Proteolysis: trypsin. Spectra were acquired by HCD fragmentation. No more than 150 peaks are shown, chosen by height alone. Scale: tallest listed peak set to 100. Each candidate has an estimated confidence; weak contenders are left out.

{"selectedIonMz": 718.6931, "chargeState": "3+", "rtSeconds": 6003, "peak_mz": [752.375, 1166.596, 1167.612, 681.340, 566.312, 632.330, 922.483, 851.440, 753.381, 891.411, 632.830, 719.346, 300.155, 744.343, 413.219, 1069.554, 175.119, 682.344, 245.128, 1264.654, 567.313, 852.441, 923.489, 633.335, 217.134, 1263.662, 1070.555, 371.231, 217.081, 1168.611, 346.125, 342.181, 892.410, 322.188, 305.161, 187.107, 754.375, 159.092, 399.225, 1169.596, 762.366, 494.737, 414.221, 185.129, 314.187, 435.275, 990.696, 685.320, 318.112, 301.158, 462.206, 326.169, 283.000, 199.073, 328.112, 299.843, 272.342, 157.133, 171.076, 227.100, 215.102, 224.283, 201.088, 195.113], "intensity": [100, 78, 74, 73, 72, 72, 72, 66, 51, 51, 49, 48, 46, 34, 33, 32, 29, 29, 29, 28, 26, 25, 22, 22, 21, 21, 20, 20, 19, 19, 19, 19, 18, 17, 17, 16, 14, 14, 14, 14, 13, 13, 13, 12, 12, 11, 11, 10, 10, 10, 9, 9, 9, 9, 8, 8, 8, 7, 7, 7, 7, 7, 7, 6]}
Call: LADVSEEFPPFAVADMLFR
Certainty: 0.99
Alternative assignments: -
Monoisotopic mass: 2153.0503 Da
Cleavages seen: 15 of 18
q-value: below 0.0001
Precursor neutral mass: 2153.057 Da
Order not shown by the fragments: L1-A2, S5-E7
Labelled peaks:
157.13 → a2
175.12 → y1
185.13 → b2
187.11 → internal-VS
195.11 → internal-PP
199.07 → internal-SE-H2O
215.10 → internal-DV
217.08 → internal-SE
217.13 → internal-FP-CO
245.13 → internal-FP
300.16 → b3
301.16 → b3 13C
305.16 → y2-NH3
318.11 → internal-ADM
322.19 → y2
328.11 → internal-SEE-H2O
342.18 → internal-FPP
346.13 → internal-SEE
371.23 → a4
399.23 → b4
413.22 → internal-PPFA
414.22 → internal-PPFA 13C
435.28 → y3
566.31 → y4
567.31 → y4 13C
632.33 → y11++
632.83 → y11++ 13C
633.34 → y11++ 13C2
681.34 → y5
682.34 → y5 13C
744.34 → b7
752.38 → y6
753.38 → y6 13C
851.44 → y7
852.44 → y7 13C
891.41 → b8
892.41 → b8 13C
922.48 → y8
923.49 → y8 13C
1069.55 → y9
1070.56 → y9 13C
1166.60 → y10
1263.66 → y11